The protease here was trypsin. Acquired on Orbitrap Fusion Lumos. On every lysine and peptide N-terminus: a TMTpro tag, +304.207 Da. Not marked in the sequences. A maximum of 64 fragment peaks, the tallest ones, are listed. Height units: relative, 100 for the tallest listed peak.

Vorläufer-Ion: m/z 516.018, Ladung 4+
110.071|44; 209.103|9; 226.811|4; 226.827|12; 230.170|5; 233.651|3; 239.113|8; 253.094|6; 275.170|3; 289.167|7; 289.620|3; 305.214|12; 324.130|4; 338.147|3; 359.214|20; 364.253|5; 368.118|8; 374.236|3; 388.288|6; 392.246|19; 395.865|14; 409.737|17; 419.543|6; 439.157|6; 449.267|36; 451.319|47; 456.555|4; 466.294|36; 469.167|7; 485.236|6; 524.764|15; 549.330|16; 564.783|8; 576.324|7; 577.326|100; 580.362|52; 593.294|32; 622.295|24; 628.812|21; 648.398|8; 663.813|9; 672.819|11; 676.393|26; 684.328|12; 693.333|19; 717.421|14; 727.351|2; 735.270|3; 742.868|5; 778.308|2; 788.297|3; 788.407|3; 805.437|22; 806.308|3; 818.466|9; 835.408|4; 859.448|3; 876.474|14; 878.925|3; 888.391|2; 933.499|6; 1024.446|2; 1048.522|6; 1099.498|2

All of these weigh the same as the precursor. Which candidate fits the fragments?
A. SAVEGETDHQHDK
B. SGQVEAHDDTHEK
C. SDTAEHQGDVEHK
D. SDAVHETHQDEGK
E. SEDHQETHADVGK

Answer: B
b and y ion matches: 3 for A, 25 for B, 6 for C, 3 for D and 3 for E.

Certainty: 99%
Identified fragments: 110.071 imm H; 209.103 int AH; 239.113 int TH; 253.094 int HD; 305.214 cleaved tag; 324.130 int AHD; 338.147 int EAH; 359.214 y3++; 364.253 a1; 368.118 int HDD; 392.246 b1; 395.865 y7+++; 409.737 y4++; 419.543 y8+++; 439.157 int AHDD; 449.267 b2; 451.319 y1; 469.167 int HDDT; 524.764 y6++; 549.330 a3; 564.783 b8++; 577.326 b3; 580.362 y2; 593.294 y7++; 622.295 b9++; 628.812 y8++; 648.398 a4; 663.813 b10-H2O++; 672.819 b10++; 676.393 b4; 684.328 y9-H2O++; 693.333 y9++; 717.421 y3; 742.868 y10++; 788.407 b5-NH3; 805.437 b5; 818.466 y4; 835.408 y12++; 859.448 b6-NH3; 876.474 b6; 933.499 y5; 1048.522 y6